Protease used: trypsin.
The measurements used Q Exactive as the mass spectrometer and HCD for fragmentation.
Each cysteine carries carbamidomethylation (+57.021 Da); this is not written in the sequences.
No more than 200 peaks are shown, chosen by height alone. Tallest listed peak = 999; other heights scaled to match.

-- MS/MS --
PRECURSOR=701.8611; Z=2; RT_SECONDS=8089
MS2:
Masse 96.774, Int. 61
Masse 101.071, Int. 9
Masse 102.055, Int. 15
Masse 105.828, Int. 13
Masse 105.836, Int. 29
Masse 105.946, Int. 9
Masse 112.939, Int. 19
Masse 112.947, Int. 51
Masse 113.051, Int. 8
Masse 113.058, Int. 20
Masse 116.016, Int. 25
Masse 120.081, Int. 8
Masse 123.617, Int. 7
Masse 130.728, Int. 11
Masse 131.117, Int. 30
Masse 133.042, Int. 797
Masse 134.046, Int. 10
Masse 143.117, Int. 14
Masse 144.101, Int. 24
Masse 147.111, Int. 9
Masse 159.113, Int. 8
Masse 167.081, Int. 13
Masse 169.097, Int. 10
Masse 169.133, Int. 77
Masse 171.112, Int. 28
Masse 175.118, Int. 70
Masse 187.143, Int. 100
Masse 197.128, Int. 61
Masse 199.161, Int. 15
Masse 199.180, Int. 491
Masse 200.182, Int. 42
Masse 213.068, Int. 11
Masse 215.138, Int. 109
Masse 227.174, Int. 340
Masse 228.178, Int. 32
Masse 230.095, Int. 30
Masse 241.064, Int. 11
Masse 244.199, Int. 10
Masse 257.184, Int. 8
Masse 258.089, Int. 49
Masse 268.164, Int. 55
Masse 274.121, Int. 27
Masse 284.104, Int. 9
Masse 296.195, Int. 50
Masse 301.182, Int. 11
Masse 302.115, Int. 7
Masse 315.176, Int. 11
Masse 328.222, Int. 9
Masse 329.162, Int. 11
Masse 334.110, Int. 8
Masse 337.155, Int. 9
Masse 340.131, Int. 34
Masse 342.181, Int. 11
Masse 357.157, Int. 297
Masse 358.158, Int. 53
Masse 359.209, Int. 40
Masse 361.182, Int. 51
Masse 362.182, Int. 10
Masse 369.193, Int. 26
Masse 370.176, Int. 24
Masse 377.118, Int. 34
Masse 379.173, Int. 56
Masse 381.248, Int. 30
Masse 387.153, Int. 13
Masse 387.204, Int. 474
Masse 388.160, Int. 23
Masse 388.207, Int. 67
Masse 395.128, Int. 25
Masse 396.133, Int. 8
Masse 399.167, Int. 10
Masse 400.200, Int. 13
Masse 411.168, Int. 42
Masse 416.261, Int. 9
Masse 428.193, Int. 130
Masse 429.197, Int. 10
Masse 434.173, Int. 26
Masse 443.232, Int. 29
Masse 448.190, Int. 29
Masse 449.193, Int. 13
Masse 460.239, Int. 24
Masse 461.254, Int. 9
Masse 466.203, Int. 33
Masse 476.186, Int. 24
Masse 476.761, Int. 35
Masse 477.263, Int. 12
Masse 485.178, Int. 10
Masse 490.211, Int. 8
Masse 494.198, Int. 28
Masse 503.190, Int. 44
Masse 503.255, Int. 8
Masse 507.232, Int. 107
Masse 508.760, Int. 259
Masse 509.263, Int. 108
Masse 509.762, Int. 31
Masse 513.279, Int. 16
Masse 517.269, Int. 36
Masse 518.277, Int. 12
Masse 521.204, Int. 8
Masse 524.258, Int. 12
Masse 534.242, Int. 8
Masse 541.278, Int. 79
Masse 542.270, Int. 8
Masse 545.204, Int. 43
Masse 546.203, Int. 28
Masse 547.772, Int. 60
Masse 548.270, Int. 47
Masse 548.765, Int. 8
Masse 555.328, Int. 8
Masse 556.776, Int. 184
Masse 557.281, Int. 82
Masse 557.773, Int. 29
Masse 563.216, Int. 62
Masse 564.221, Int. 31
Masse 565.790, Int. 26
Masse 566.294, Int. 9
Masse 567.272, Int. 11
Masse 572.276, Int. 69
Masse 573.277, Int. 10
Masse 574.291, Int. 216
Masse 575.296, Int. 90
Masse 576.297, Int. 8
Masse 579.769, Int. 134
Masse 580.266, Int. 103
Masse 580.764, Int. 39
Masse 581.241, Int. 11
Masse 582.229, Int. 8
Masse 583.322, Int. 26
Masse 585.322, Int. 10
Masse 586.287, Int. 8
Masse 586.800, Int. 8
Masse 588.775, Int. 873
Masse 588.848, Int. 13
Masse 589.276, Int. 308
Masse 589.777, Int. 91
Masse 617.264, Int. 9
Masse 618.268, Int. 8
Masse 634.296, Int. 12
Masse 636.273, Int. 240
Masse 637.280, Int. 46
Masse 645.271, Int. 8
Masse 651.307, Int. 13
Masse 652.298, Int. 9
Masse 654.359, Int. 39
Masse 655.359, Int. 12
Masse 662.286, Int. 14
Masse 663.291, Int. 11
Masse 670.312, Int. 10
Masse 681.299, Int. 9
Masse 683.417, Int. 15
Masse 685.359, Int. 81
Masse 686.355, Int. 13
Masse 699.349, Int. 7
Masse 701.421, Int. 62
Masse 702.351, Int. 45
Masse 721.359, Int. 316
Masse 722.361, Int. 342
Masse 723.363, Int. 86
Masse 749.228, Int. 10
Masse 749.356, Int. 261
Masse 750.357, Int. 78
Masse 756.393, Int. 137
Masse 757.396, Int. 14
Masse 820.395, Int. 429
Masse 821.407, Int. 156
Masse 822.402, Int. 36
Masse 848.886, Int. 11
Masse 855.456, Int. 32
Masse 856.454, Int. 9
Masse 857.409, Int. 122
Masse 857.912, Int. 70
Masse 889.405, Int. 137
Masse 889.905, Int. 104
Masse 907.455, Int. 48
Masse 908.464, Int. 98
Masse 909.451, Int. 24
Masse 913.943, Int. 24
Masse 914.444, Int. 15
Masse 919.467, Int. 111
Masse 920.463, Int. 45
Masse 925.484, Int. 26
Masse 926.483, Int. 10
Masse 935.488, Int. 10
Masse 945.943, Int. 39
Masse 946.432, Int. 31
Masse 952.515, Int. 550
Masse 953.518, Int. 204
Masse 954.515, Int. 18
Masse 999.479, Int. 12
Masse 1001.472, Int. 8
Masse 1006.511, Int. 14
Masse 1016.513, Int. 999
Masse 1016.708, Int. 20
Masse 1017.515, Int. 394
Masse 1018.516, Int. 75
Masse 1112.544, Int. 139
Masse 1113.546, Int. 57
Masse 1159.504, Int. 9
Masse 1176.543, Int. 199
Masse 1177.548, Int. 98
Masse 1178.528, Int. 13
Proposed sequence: LICPVAIEQGM(ox)R
Match probability: 99%
Alternatives: none in contention
Mods: oxidation on M11 | Molecular formula: C59H103N17O18S2 | Calculated monoisotopic mass: 1401.7108 Da | Error: -2.3 ppm | Cleavages seen: 9 of 11 | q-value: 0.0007 | Measured neutral mass: 1401.708 Da | Termini: one end was not made by the enzyme | Order not fixed by the main ion series: G10-M11
Fragment matches: y9 at 1016.51, y10++ at 588.78, Imm-C(cam) at 133.04, y9-CH4SO at 952.52, a2 at 199.18, b3 at 387.20, y7 at 820.40, y9 isotope at 1017.52, b2 at 227.17, y10++ isotope at 589.28, internal CPV at 357.16, y6 at 749.36, y9++ at 508.76, y5 at 636.27, y9-CH4SO isotope at 953.52, y10 at 1176.54, y10-CH4SO++ at 556.78, y10-CH4SO at 1112.54, y7-CH4SO at 756.39, y10-H2O++ at 579.77, internal CPVA at 428.19, y8 at 919.47, y9++ isotope at 509.26, y4 at 507.23, y10-H2O++ isotope at 580.27, y10 isotope at 1177.55, y10++ 2nd isotope at 589.78, y10-CH4SO++ isotope at 557.28, y6-CH4SO at 685.36, y6 isotope at 750.36, internal PV-CO at 169.13, y9 2nd isotope at 1018.52, y1 at 175.12, y5-CH4SO at 572.28, b3 isotope at 388.21, internal PV at 197.13, y10-CH4SO isotope at 1113.55, y3 at 379.17, internal PVA at 268.16, internal CPV isotope at 358.16, internal CP at 258.09, y5 isotope at 637.28, y8 isotope at 920.46, a2 isotope at 200.18, a3 at 359.21, b6 at 654.36, y10-H2O++ 2nd isotope at 580.76, y9-CH4SO++ at 476.76, b2 isotope at 228.18, y9++ 2nd isotope at 509.76, internal CP-CO at 230.10, internal PVAI at 381.25, y4-CH4SO at 443.23, internal VA at 171.11, internal IC at 274.12, b3-H2O at 369.19, b5 at 583.32, y8++ at 460.24, y9-CH4SO 2nd isotope at 954.52, Imm-E at 102.06, y7-CH4SO isotope at 757.40, internal VA-CO at 143.12, y9-CH4SO++ isotope at 477.26, y9-NH3 at 999.48, b6 isotope at 655.36, y3-CH4SO at 315.18, internal CPVA isotope at 429.20, y5-CH4SO isotope at 573.28, Imm-C(cam) isotope at 134.05, Imm-Q at 101.07, a5 at 555.33